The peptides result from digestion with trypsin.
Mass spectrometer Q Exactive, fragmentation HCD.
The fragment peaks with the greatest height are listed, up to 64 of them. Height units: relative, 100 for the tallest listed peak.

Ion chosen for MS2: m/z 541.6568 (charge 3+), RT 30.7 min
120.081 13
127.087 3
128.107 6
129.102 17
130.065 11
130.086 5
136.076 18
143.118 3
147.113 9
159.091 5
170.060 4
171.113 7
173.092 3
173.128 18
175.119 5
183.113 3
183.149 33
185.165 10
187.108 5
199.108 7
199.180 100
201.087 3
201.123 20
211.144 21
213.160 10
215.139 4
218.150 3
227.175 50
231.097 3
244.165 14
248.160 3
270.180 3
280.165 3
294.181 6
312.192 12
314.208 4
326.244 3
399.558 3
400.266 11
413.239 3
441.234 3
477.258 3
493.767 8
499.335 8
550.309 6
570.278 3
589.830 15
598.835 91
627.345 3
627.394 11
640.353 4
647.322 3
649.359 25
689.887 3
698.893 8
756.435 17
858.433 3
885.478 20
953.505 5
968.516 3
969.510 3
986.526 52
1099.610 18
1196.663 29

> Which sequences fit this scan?
LLVTPLTEEQVRPK
Match confidence: 99%

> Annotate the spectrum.
a2 199.180
y10++ 598.835
y8 986.526
b2 227.175
internal PL-CO 183.149
y10 1196.663
y11++ 649.359
internal PL 211.144
internal VT 201.123
y7 885.478
y9 1099.610
internal VT-CO 173.128
y6 756.435
y1-H2O 129.102
y10-H2O++ 589.830
y2 244.165
internal TPL 312.192
y3 400.266
y5 627.394
internal LV 213.160
internal LV-CO 185.165
y1 147.113
y4 499.335
y12++ 698.893
y8++ 493.767
internal TP 199.108
internal TP-CO 171.113
y9++ 550.309
internal TPL-H2O 294.181
y1-NH3 130.086
y11-H2O++ 640.353
internal LT 215.139
internal LVT 314.208
b3 326.244
y12-H2O++ 689.887
internal PLTE 441.234
internal PLTEE 570.278
internal TE 231.097
internal TPLT 413.239
y8-H2O 968.516
internal VT-H2O 183.113

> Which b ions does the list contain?
b2 and b3.

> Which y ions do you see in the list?
y1, y2, y3, y4, y5, y6, y7, y8, y9, y10, y11 and y12.

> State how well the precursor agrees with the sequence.
A theoretical m/z of 541.6540 puts the error at +5.1 ppm.

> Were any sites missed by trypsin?
None present.